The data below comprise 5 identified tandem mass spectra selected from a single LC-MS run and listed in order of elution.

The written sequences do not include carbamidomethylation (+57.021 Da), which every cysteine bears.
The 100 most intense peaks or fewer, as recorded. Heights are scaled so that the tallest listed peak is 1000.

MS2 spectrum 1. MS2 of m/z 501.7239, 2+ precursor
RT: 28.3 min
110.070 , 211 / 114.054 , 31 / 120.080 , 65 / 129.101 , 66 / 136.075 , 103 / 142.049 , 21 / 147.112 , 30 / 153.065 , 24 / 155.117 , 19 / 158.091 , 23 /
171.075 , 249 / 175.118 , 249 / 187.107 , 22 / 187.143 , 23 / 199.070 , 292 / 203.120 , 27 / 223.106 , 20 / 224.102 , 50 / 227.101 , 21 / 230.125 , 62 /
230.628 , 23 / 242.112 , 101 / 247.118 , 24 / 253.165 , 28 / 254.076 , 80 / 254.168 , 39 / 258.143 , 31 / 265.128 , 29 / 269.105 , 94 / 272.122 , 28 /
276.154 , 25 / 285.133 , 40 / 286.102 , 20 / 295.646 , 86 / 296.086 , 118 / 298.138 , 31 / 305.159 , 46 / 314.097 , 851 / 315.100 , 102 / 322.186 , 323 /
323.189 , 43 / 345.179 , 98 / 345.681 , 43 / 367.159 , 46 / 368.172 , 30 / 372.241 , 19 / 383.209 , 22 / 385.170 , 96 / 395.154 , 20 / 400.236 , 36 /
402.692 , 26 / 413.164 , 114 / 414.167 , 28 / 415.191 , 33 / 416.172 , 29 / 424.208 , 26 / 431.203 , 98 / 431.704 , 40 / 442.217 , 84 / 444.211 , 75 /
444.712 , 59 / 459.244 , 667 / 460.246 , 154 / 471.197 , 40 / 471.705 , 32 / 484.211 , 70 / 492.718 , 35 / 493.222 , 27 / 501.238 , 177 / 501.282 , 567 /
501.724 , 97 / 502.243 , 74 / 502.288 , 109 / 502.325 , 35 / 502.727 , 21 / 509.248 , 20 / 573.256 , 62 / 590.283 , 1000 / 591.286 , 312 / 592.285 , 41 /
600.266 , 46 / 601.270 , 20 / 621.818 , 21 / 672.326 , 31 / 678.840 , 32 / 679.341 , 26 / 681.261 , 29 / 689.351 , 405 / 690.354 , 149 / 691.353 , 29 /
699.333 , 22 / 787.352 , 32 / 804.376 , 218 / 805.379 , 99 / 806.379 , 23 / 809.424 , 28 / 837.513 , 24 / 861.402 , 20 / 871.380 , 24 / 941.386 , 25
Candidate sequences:
1. [Delta:H(2)C(2)]-DGDVMHFR, probability 0.90
Fragment matches:
  110.07 immonium H
  114.05 a1
  120.08 immonium F
  142.05 b1
  158.09 y1-NH3
  171.08 a2
  175.12 y1
  199.07 b2
  269.11 int MH
  272.12 int GDV
  285.13 int HF
  286.10 a3
  295.65 y4(2+)
  296.09 b3-H2O
  305.16 y2-NH3
  314.10 b3
  315.10 b3+i
  322.19 y2
  323.19 y2+i
  345.18 y5(2+)
  345.68 y5(2+)+i
  368.17 int VMH
  385.17 a4
  395.15 b4-H2O
  402.69 y6(2+)
  413.16 b4
  414.17 b4+i
  416.17 int MHF
  431.20 y7(2+)
  431.70 y7(2+)+i
  442.22 y3-NH3
  459.24 y3
  460.25 y3+i
  492.72 precursor-H2O(2+)
  493.22 precursor-H2O(2+)+i
  501.72 precursor(2+)
  573.26 y4-NH3
  590.28 y4
  591.29 y4+i
  592.29 y4+2i
  672.33 y5-NH3
  681.26 b6
  689.35 y5
  690.35 y5+i
  691.35 y5+2i
  787.35 y6-NH3
  804.38 y6
  805.38 y6+i
  806.38 y6+2i
  861.40 y7

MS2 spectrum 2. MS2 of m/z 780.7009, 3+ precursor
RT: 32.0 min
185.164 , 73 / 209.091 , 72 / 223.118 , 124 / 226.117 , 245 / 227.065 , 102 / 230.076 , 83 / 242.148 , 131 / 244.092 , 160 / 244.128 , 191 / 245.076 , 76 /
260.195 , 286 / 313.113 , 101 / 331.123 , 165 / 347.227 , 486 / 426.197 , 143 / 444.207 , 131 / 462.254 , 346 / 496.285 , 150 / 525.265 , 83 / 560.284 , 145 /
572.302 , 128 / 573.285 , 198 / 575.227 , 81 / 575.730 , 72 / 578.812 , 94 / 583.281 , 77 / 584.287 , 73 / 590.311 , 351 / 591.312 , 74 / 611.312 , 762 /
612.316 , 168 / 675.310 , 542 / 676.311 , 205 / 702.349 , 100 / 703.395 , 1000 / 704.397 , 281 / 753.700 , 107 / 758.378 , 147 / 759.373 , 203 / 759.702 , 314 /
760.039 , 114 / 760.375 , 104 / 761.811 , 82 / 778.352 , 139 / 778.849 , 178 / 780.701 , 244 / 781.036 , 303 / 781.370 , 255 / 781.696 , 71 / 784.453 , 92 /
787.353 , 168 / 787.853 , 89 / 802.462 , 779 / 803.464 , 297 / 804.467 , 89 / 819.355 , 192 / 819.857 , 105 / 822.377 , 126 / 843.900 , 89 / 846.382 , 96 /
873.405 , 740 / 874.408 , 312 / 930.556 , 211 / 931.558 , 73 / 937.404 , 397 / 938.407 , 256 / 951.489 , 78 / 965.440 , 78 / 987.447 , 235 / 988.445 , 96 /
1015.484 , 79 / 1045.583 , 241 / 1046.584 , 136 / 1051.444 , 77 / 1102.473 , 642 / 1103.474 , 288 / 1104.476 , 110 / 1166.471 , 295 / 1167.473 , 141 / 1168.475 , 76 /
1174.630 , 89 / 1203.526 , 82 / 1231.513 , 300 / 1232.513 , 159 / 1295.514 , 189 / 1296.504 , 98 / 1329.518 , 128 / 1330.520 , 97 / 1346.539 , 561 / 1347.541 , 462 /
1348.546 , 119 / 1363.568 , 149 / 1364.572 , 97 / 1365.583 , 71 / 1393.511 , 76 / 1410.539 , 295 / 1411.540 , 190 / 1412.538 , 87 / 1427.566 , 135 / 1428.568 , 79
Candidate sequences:
1. M[Oxidation]RLE[Methyl]DFDNDEDKVIQDSLK, probability 0.85
2. something else, probability 0.15
Fragment matches:
  223.12 y4-NH3(2+)
  227.07 int DE-H2O
  230.08 int DN
  242.15 int IQ
  244.09 int QD
  244.13 int DK
  245.08 int DE
  260.20 y2
  313.11 int QDS-H2O
  331.12 int QDS
  347.23 y3
  444.21 int IQDS
  462.25 y4
  496.29 b4-CH4SO
  560.28 b4
  572.30 y5-H2O
  573.29 y5-NH3
  575.23 b9-NH3(2+)
  575.73 b9-NH3(2+)+i
  578.81 y10-H2O(2+)
  590.31 y5
  591.31 y5+i
  611.31 b5-CH4SO
  612.32 b5-CH4SO+i
  675.31 b5
  676.31 b5+i
  702.35 y12(2+)
  703.40 y6
  704.40 y6+i
  758.38 b6-CH4SO
  759.37 precursor-CH4SO(3+)
  759.70 precursor-CH4SO(3+)+i
  760.04 precursor-CH4SO(3+)+2i
  760.38 precursor-CH4SO(3+)+3i
  780.70 precursor(3+)
  781.04 precursor(3+)+i
  781.37 precursor(3+)+2i
  784.45 y7-H2O
  802.46 y7
  803.46 y7+i
  804.47 y7+2i
  819.36 b13(2+)
  819.86 b13(2+)+i
  822.38 b6
  873.41 b7-CH4SO
  874.41 b7-CH4SO+i
  930.56 y8
  931.56 y8+i
  937.40 b7
  938.41 b7+i
  987.45 b8-CH4SO
  988.45 b8-CH4SO+i
  1045.58 y9
  1046.58 y9+i
  1051.44 b8
  1102.47 b9-CH4SO
  1103.47 b9-CH4SO+i
  1104.48 b9-CH4SO+2i
  1166.47 b9
  1167.47 b9+i
  1168.48 b9+2i
  1174.63 y10
  1231.51 b10-CH4SO
  1232.51 b10-CH4SO+i
  1295.51 b10
  1346.54 b11-CH4SO
  1347.54 b11-CH4SO+i
  1348.55 b11-CH4SO+2i
  1393.51 b11-NH3
  1410.54 b11
  1411.54 b11+i
  1412.54 b11+2i

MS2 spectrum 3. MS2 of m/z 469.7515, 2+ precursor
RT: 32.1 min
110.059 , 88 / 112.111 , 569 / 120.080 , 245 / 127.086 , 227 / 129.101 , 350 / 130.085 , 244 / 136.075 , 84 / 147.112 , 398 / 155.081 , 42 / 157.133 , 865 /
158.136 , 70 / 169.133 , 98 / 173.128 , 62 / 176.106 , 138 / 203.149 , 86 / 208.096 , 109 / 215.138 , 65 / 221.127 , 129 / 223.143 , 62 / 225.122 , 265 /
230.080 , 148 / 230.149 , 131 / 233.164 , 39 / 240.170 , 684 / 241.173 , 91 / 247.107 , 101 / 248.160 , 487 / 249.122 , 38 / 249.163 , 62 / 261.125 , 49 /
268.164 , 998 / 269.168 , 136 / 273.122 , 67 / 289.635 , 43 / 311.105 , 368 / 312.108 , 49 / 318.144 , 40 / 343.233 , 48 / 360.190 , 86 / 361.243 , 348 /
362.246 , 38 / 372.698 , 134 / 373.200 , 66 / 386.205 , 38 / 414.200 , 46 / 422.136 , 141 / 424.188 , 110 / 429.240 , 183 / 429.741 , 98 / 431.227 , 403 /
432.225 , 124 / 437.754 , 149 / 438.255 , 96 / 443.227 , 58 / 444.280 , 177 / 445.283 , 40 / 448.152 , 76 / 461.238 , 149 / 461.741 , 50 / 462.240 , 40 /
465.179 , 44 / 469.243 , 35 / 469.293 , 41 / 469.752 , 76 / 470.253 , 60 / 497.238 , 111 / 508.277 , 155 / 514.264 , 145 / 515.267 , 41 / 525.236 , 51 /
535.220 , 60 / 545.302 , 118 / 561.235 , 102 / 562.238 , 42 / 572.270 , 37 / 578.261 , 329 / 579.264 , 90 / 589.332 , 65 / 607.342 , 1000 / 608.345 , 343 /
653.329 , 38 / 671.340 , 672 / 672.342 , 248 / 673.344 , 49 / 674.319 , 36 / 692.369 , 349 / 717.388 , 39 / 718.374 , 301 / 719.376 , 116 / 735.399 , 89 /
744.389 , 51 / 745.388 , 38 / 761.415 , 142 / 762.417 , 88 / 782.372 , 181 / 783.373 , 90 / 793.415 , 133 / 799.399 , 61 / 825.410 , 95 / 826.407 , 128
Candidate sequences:
1. [Delta:H(2)C(2)]-IQYM[Oxidation]LTK, probability 0.90
Fragment matches:
  112.11 a1
  129.10 y1-H2O
  130.09 y1-NH3
  136.08 immonium Y
  147.11 y1
  215.14 int LT
  230.15 y2-H2O
  240.17 a2
  241.17 a2+i
  248.16 y2
  249.16 y2+i
  261.13 int M[Oxidation]L
  268.16 b2
  269.17 b2+i
  311.11 int YM[Oxidation]
  312.11 int YM[Oxidation]+i
  343.23 y3-H2O
  361.24 y3
  362.25 y3+i
  414.20 b3-NH3
  424.19 int YM[Oxidation]L
  431.23 b3
  437.75 precursor-CH4SO(2+)
  438.26 precursor-CH4SO(2+)+i
  444.28 y4-CH4SO
  445.28 y4-CH4SO+i
  461.24 precursor-NH3(2+)
  461.74 precursor-NH3(2+)+i
  462.24 precursor-NH3(2+)+2i
  469.75 precursor(2+)
  470.25 precursor(2+)+i
  508.28 y4
  514.26 b4-CH4SO
  515.27 b4-CH4SO+i
  525.24 int YM[Oxidation]LT
  561.24 b4-NH3
  562.24 b4-NH3+i
  578.26 b4
  579.26 b4+i
  607.34 y5-CH4SO
  608.35 y5-CH4SO+i
  653.33 y5-H2O
  671.34 y5
  672.34 y5+i
  673.34 y5+2i
  674.32 b5-NH3
  735.40 y6-CH4SO
  782.37 y6-NH3
  783.37 y6-NH3+i
  799.40 y6

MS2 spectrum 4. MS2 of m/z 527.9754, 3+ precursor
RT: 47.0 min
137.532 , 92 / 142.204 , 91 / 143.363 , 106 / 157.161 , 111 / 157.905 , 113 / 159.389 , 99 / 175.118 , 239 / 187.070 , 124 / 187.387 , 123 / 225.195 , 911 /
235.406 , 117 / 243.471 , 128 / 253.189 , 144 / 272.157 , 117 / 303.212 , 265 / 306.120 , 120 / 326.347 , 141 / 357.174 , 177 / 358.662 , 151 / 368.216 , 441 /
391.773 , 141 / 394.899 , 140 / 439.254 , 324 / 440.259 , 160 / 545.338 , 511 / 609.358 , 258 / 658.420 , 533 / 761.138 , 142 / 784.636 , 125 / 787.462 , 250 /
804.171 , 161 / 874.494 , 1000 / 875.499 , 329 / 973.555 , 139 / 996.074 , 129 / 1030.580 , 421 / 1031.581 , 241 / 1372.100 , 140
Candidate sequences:
1. [Delta:H(2)C(2)]-LLDALGVSEILEKR, probability 0.90
Fragment matches:
  175.12 y1
  187.07 int DA
  225.20 a2
  253.19 b2
  303.21 y2
  357.17 int DALG
  368.22 b3
  439.25 b4
  440.26 b4+i
  545.34 y4
  609.36 b6
  658.42 y5
  787.46 y6
  874.49 y7
  875.50 y7+i
  973.56 y8
  1030.58 y9
  1031.58 y9+i

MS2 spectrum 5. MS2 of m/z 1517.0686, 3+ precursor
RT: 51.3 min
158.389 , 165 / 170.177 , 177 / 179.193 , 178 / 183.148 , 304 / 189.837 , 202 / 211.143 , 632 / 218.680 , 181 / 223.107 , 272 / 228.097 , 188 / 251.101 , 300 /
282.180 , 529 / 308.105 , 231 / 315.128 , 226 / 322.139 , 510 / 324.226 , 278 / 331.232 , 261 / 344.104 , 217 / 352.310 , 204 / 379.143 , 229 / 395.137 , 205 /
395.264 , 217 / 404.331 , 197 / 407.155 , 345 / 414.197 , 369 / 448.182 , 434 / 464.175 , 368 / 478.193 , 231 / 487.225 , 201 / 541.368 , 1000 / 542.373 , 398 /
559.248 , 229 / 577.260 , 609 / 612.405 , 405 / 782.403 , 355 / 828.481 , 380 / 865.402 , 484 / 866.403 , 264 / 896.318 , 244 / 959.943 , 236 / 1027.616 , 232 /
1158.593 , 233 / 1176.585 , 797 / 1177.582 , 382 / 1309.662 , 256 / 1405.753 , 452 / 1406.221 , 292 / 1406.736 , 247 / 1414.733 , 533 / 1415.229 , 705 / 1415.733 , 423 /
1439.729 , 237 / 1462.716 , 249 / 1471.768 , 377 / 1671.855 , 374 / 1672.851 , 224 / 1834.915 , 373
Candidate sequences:
1. SYAFCSDTVYNEAVIPIIQNTDVLYHESTFLESEAPLALK via the M+1 peak, probability 0.90
Fragment matches:
  223.11 a2
  251.10 b2
  282.18 int APL
  315.13 int NEA
  322.14 b3
  324.23 int IPI
  331.23 y3
  379.14 int AFC
  395.14 int FCS
  395.26 int PLAL
  407.16 int YNE
  414.20 int NEAV
  478.19 int YNEA
  541.37 y5
  542.37 y5+i
  612.41 y6
  828.48 y8
  1309.66 y23(2+)
  1405.75 y13
  1406.22 y25-NH3(2+)
  1414.73 y25(2+)
  1415.23 y25(2+)+i
  1415.73 y25(2+)+2i
  1671.86 y15
  1672.85 y15+i
  1834.92 y16

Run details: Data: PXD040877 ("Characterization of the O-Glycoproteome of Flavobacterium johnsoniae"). Derived from Flavobacterium johnsoniae UW101. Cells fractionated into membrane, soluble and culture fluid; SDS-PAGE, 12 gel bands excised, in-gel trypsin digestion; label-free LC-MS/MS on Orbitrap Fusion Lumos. The proteins had been digested by trypsin. Note that the instrument was Orbitrap Fusion Lumos.